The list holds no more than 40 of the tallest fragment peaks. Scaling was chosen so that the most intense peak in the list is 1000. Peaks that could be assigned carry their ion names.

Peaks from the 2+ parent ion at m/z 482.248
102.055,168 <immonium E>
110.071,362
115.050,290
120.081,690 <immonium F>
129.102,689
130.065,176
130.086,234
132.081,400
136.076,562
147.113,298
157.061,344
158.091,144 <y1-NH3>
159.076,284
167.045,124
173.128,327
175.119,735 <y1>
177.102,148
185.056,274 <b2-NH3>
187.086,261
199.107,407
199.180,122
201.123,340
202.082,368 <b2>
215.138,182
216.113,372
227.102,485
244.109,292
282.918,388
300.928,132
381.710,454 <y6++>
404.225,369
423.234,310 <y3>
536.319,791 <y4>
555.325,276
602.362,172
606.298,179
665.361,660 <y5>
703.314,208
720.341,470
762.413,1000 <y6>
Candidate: SNPELTFR
Confidence in the match: confident
Alternative assignments: none
PTMs: none; Formula: C42H66N12O14; Monoisotopic mass: 962.4821 Da; Backbone bonds with an ion: 5 of 7; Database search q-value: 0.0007; Residues whose order the peaks leave open: S1-N2, T6-F7

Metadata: Sampled organism(s): Drosophila melanogaster. The proteins were cleaved with trypsin. Acquired on Q Exactive with HCD.